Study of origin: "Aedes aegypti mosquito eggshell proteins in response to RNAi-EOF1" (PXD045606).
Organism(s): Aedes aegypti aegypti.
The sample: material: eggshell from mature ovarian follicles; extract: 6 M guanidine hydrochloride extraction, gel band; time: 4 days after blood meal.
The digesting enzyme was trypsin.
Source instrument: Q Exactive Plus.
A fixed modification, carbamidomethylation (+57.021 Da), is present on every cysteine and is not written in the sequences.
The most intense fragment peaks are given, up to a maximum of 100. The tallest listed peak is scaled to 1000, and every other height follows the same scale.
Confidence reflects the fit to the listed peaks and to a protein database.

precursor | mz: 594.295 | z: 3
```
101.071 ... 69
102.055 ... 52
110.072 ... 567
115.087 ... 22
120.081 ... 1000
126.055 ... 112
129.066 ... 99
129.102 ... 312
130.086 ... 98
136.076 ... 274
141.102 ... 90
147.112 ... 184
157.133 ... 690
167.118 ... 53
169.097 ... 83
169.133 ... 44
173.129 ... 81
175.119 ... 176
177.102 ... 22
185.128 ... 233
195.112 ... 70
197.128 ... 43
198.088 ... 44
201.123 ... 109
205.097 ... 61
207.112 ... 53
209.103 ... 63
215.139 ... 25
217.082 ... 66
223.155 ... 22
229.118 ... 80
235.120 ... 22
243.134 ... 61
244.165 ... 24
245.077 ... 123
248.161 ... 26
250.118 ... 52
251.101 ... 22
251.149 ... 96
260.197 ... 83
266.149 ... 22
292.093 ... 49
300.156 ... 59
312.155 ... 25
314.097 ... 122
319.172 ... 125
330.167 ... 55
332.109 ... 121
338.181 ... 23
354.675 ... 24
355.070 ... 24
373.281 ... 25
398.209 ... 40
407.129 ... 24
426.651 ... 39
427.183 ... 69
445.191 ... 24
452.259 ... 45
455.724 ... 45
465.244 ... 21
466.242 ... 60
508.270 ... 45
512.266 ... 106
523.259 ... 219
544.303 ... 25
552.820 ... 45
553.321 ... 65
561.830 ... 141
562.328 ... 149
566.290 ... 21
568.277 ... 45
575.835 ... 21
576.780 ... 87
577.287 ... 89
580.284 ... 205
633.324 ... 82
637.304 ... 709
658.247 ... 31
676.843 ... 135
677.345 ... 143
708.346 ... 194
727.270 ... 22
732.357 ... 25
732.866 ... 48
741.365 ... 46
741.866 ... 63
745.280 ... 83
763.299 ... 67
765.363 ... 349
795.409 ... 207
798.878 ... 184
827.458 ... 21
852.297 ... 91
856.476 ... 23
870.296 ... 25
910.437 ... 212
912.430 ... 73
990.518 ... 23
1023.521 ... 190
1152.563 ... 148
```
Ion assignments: y1+ +R (175.119) | y2+ +Y (338.181) | y3+ +Q (466.242) | y4+ +G (523.259) | y7+ +SGK (795.409) | y7++ (398.209) | y8+ +D (910.437) | y8++ (455.724) | y9+ +L (1023.521) | y9++ (512.266) | y10+ +E (1152.563) | y10++ (576.780) | y11++ +L (633.324) | y12++ +S (676.843) | y13++ +E (741.365) | y14++ +D (798.878) | b2+ +AL (185.128) | b3+ +D (300.156) | y10-NH3++ (568.277) | y13-H2O++ (732.357) | b2-H2O+ (167.118) | a2+ (157.133) | internal ESL-H2O (312.155) | internal DES-H2O (314.097) | internal ESL (330.167) | internal DES (332.109) | internal LDES (445.191) | imm Q (101.071) | imm E (102.055) | imm Y (136.076) | y12++ 13C (677.345) | y13++ 13C (741.866)
Match: ALDESLELDSGKGQYR (0.98)
PTMs: none | Calculated monoisotopic mass: 1779.8639 Da | Bond coverage: 12 of 15